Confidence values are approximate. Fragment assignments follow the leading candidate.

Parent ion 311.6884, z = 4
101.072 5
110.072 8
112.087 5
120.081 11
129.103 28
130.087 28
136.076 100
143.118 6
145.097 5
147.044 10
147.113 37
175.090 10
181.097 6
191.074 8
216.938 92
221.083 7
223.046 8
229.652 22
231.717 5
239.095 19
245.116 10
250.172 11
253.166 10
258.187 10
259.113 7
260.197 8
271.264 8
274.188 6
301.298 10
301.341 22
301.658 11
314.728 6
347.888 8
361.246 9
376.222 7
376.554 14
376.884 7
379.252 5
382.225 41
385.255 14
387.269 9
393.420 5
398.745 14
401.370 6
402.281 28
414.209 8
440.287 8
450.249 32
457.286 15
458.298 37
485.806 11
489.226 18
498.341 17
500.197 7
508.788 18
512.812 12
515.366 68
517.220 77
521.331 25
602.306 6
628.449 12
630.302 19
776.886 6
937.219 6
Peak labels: y1 147.113, y3 402.281, y4 515.366, y4²⁺ 258.187, y5 628.449, y5²⁺ 314.728, y6²⁺ 379.252, y6³⁺ 253.166, y8²⁺ 485.806, y9²⁺ 521.331, y9³⁺ 347.888, y10³⁺ 382.225, y1-H2O 129.103, y1-NH3 130.087, y3-NH3 385.255, y4-NH3 498.341, y9-NH3²⁺ 512.812, a2 175.090, int. ARGE 414.209, imm(R-NH3) 112.087
Likeliest peptide: VCARGEIIRVK, 99%
Modified residues: none | Chemical formula: C53H98N18O14S | Theoretical neutral mass: 1242.7231 Da | Error: +1.1 ppm | Bonds covered: 8 of 10 | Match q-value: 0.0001 | Protein: Inorganic pyrophosphatase (Ppa1, Q9D819) | Residues: 129-139 | Neutral mass: 1242.724 Da | Order not shown by the fragments: R4-G5, R9-V10

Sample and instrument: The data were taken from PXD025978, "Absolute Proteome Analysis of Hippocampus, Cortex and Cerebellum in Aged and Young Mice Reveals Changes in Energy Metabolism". The analysed material came from Mus musculus. Protein digestion was performed with trypsin. Note that the data were acquired on Q Exactive HF with HCD fragmentation.